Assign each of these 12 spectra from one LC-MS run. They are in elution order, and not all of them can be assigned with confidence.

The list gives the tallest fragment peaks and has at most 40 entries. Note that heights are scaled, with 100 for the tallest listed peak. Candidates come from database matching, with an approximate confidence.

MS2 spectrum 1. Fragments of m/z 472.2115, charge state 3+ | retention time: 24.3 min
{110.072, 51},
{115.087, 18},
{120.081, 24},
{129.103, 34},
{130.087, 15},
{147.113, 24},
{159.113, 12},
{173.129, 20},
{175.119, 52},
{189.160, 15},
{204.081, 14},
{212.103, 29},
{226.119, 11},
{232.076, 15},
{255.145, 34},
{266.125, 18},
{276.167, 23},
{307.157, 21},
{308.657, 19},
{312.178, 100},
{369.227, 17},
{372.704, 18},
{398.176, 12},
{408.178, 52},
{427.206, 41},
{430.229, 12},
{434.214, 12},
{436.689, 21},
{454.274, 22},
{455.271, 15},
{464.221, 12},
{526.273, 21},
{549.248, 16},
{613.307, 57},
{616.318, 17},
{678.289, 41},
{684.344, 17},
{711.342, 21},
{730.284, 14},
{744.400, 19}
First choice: NPQM(ox)GDAASVDHR via the M+1 peak [near certain]
Molecular formula: C55H88N20O22S | Calculated mass: 1412.6103 Da | From protein: Formin binding protein 1 (FNBP1, A0A8V1A961) | Precursor neutral mass: 1413.613 Da (M+1 peak)
Assignments:
y2 312.178
y5 613.307
y1 175.119
immonium H 110.072
y3 427.206
b2 212.103
y5²⁺ 307.157
y4 526.273
y6 684.344
b7 730.284
y9²⁺ 464.221
int. PQ 226.119

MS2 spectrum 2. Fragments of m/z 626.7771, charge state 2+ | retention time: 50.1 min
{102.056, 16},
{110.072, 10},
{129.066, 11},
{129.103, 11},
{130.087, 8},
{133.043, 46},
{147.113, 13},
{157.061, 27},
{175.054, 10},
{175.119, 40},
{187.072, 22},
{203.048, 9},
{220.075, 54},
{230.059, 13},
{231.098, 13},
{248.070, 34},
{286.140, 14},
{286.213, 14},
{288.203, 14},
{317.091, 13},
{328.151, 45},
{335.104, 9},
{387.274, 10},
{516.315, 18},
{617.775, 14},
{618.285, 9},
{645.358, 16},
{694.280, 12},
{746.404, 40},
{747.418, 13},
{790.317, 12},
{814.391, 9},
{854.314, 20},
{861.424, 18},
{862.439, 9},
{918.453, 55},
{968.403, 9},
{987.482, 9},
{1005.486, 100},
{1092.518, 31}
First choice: C(cam)SSGDTEEVLR [near certain]
Molecular formula: C48H81N15O22S | Calculated mass: 1251.5401 Da | Precursor neutral mass: 1251.540 Da
Assignments:
y9 1005.486
y8 918.453
a2 220.075
a1 133.043
y1 175.119
y6 746.404
b2 248.070
y10 1092.518
y7 861.424
y4 516.315
y5 645.358
immonium E 102.056
precursor-H2O²⁺ 617.775
y2 288.203
b3-H2O 317.091
int. TE 231.098
b2-H2O 230.059
y3 387.274
y9-H2O 987.482
b3 335.104

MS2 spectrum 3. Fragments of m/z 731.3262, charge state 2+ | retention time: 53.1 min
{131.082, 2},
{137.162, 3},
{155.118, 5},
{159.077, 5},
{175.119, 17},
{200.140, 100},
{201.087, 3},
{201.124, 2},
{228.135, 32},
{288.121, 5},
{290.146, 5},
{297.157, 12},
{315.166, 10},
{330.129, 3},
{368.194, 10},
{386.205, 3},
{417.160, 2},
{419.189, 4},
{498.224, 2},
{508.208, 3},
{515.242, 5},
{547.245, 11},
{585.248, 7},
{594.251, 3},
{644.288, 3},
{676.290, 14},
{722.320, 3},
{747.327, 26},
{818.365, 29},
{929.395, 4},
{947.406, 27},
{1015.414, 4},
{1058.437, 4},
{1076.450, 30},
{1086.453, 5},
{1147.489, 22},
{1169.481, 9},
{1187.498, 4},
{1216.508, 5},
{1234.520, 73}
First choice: (cam)-GLSAEEAAEQEDR [toss-up]
Precursor neutral mass: 1460.638 Da
Assignments:
a2 200.140
y11 1234.520
b2 228.135
y9 1076.450
y7 818.365
y8 947.406
y6 747.327
y10 1147.489
y1 175.119
y5 676.290
b3-H2O 297.157
y4 547.245
b4-H2O 368.194
b3 315.166
int. SAE 288.121
int. SA 159.077
y11-H2O 1216.508
y2 290.146
b5 515.242
y9-H2O 1058.437
y8-H2O 929.395
y3 419.189
precursor-H2O²⁺ 722.320
int. AEE 330.129
b4 386.205
int. AE 201.087
b6 644.288
int. LS 201.124
int. SA-CO 131.082
int. SAEE 417.160

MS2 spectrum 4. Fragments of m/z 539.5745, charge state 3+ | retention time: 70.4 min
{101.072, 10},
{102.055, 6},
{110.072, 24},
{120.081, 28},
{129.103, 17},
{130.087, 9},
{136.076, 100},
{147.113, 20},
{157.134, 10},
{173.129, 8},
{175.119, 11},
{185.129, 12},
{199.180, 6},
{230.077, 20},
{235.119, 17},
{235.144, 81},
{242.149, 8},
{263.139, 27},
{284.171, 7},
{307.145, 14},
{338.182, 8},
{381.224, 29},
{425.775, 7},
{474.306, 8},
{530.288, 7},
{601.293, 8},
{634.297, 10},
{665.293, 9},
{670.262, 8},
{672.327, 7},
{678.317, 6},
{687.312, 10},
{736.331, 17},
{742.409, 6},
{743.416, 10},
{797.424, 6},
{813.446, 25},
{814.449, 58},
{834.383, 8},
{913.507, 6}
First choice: SLHYGEFM(ox)NNVC(cam)K via the M+2 peak [very likely]
Molecular formula: C69H103N19O22S2 | Calculated mass: 1613.6966 Da | From protein: Maestro heat like repeat family member 1 (LOC101749352, A0A8V0YAY2) | Precursor neutral mass: 1615.702 Da (M+2 peak)
Assignments:
immonium Y 136.076
immonium F 120.081
immonium H 110.072
y1 147.113
y1-H2O 129.103
y2 307.145
y5 634.297
b6 687.312
y1-NH3 130.087
b3 338.182
a2 173.129
b7 834.383
immonium E 102.055

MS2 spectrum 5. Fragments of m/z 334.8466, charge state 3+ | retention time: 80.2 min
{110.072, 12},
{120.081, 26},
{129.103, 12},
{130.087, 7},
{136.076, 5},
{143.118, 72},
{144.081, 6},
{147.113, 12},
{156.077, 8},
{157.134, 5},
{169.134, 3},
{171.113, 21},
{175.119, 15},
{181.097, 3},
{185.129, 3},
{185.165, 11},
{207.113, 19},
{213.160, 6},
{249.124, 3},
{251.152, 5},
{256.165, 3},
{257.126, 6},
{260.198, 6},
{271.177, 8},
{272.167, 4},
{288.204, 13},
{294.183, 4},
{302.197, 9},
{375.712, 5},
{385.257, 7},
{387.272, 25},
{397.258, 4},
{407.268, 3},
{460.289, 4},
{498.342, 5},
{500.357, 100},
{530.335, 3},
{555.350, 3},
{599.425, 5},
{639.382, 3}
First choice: SFEELHLK [likely]
Precursor neutral mass: 1001.518 Da
Assignments:
immonium F 120.081
a2 207.113
y1-H2O 129.103
y1 147.113
immonium H 110.072
y1-NH3 130.087
y2 260.198
y6-H2O²⁺ 375.712
y3 397.258
y5 639.382

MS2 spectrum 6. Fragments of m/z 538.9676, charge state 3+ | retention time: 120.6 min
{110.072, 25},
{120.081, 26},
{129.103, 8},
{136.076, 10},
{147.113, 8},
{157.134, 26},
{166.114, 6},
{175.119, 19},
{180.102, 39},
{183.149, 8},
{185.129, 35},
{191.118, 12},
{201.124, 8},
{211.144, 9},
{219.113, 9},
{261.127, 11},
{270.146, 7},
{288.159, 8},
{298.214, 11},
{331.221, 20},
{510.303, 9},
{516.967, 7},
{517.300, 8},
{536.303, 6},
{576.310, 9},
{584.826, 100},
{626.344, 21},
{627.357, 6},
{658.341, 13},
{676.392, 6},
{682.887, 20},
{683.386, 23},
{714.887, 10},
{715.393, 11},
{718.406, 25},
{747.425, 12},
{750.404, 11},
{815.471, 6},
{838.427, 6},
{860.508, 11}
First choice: IALM(ox)PLLQAEADRR via the M+2 peak [near certain]
Molecular formula: C69H121N21O21S | Calculated mass: 1611.8767 Da | From protein: NADH dehydrogenase [ubiquinone] 1 alpha subcomplex subunit 13 (NDUFA13, A0A8V1AGR3) | Precursor neutral mass: 1613.881 Da (M+2 peak)
Assignments:
y10²⁺ 584.826
b2 185.129
a2 157.134
y13-CH4SO²⁺ 718.406
y12-CH4SO²⁺ isotope 683.386
y11-CH4SO²⁺ 626.344
y2 331.221
y12-CH4SO²⁺ 682.887
y1 175.119
y11²⁺ 658.341
int. LM(ox) 261.127
y13²⁺ 750.404
b3 298.214
y12²⁺ isotope 715.393
y12²⁺ 714.887
y10-NH3²⁺ 576.310
int. PL 211.144
precursor-CH4SO³⁺ isotope 517.300
int. PL-CO 183.149
precursor-CH4SO³⁺ 516.967
y9²⁺ 536.303
y2²⁺ 166.114

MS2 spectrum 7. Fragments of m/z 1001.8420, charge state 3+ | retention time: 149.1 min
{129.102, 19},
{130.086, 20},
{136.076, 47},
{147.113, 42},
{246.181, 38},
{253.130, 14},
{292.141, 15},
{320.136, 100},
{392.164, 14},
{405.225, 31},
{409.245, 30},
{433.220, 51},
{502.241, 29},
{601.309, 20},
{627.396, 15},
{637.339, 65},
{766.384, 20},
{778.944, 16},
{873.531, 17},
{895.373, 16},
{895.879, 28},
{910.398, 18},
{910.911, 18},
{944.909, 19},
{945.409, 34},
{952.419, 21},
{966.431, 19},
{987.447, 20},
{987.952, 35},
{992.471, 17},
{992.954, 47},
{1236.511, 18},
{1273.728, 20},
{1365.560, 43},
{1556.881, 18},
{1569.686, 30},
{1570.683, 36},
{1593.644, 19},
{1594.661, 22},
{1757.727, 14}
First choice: YGGPPPESVYSGQQPSVGTEIFVGK(cam)IPR [long shot]
Precursor neutral mass: 3002.504 Da
Assignments:
immonium Y 136.076
y11 1273.728
y14 1556.881
y7 873.531
y14²⁺ 778.944
y5 627.396

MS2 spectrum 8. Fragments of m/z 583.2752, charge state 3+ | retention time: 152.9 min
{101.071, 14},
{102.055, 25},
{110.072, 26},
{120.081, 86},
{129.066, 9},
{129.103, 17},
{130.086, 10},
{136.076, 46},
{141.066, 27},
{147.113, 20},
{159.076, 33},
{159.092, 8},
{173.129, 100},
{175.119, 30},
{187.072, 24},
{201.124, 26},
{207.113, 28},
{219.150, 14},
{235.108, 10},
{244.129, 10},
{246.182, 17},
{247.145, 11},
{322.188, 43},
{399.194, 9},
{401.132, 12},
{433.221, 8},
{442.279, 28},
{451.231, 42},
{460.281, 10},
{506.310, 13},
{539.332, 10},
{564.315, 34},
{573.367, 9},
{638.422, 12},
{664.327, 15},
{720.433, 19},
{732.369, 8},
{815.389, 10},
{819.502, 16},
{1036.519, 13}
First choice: GESFYQDMMK(cam)DIVK [long shot]
Precursor neutral mass: 1746.804 Da
Assignments:
immonium F 120.081
immonium Y 136.076
a2 159.076
immonium E 102.055
b2 187.072
y1 147.113
y2 246.182
y1-H2O 129.103
y10²⁺ 664.327
immonium Q 101.071
y8 1036.519
y1-NH3 130.086

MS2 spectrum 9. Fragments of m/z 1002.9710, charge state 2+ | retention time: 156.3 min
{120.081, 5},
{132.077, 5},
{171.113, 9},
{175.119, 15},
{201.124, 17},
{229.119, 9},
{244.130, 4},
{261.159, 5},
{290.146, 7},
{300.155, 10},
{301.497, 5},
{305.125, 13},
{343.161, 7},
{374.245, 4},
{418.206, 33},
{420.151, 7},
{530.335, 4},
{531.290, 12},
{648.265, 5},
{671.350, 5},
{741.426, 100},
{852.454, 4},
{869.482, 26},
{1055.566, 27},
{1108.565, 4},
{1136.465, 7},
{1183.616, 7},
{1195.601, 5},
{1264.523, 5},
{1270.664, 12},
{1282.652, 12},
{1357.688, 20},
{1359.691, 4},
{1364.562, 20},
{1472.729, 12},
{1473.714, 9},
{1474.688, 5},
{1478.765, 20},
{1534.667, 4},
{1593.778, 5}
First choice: DINW(kyn)DSSQWQPLIQDR [very likely]
Molecular formula: C87H129N25O30 | Calculated mass: 2003.9337 Da | Precursor neutral mass: 2003.927 Da
Assignments:
y6 741.426
y3 418.206
y8 1055.566
y7 869.482
y11 1357.688
a2 201.124
y1 175.119
int. NW(kyn) 305.125
y10 1270.664
y4 531.290
b2 229.119
y9 1183.616
y2 290.146
b9 1136.465
b3 343.161
int. NW(kyn)D 420.151
b10 1264.523
b5 648.265
y7-NH3 852.454

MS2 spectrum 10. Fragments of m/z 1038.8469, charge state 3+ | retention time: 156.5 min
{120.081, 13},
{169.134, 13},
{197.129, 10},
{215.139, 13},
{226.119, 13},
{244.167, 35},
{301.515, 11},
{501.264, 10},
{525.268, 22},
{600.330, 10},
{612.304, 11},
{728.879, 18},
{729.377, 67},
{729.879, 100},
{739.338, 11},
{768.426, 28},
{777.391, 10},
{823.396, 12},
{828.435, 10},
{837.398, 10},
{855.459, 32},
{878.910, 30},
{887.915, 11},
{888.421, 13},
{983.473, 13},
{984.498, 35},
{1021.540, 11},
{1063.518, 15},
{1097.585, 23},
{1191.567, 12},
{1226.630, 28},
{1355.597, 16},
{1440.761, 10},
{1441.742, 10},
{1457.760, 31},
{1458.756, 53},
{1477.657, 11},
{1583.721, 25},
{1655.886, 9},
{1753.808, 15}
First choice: FGAYM(ox)QVHIQNDGPVTIELESPAAAVDPK via the M+1 peak [very likely]
Molecular formula: C138H213N35O45S | Calculated mass: 3112.5176 Da | From protein: D-aminoacyl-tRNA deacylase (DTD1, A0A8V0Z0P4) | Precursor neutral mass: 3113.519 Da (M+1 peak)
Assignments:
y10 984.498
y2 244.167
y9 855.459
b16-H2O²⁺ 878.910
y8 768.426
y12 1226.630
y11 1097.585
int. PAAAVD 525.268
immonium F 120.081
b16²⁺ isotope 888.421
b10 1191.567
b13 1477.657
b16²⁺ 887.915
b13²⁺ 739.338
b15²⁺ 837.398
y14 1440.761
y6 600.330

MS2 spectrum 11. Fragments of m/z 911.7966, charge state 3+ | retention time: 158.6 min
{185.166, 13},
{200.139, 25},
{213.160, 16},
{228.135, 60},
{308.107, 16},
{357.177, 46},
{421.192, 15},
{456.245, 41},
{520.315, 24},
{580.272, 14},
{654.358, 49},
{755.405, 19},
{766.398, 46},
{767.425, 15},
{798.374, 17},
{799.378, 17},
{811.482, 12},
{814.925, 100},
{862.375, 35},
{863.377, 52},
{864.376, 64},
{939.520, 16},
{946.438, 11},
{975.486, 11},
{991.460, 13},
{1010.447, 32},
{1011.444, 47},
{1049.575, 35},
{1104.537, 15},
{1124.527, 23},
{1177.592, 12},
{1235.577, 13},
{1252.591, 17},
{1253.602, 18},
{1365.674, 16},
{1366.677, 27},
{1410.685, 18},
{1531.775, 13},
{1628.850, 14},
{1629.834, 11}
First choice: C(cam)FLPTEGSVLPPPSSNPGGAIPSPTPR via the M+1 peak [very likely]
Molecular formula: C121H190N32O38S | Calculated mass: 2731.3640 Da | From protein: Sphingomyelin phosphodiesterase 4 (SMPD4, A0A8V1A0L9) | Precursor neutral mass: 2732.368 Da (M+1 peak)
Assignments:
y17²⁺ 814.925
y6 654.358
y16²⁺ 766.398
y11 1049.575
b2 308.107
b3 421.192
b10 1104.537
y17 1628.850
int. PPPSSN 580.272
b9 991.460

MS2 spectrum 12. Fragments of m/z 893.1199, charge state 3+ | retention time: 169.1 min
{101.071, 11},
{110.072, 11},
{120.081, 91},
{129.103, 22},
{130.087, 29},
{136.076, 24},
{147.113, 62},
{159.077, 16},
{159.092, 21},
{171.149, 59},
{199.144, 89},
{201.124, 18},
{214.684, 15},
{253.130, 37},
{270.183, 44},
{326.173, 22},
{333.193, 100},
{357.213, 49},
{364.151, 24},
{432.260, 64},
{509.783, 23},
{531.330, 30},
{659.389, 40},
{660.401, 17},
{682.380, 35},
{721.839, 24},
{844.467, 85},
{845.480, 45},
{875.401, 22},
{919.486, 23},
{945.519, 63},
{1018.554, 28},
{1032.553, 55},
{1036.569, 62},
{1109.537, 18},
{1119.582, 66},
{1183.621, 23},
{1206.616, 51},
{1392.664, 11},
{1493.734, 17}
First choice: VVASPLDGPTVFTDASSSTGQGAVVWK via the M+1 peak [near certain]
Molecular formula: C119H186N30O40 | Calculated mass: 2675.3443 Da | Precursor neutral mass: 2676.338 Da (M+1 peak)
Assignments:
y2 333.193
immonium F 120.081
b2 199.144
y8 844.467
y11 1119.582
y3 432.260
y9 945.519
y1 147.113
b11 1036.569
a2 171.149
y10 1032.553
y12 1206.616
b4 357.213
b3 270.183
y6 659.389
b7 682.380
y4 531.330
y1-NH3 130.087
b11-H2O 1018.554
int. FTD 364.151
b10-H2O 919.486
int. PLD 326.173
y1-H2O 129.103
immonium W 159.092
int. TV 201.124
y15 1493.734
int. AS 159.077
immonium Q 101.071
y14 1392.664

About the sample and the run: Conditions of this sample: organism: Gallus gallus; fraction: high-pH fraction 7. Cleaved with trypsin. MS2 spectra: HCD, acquired on Q Exactive.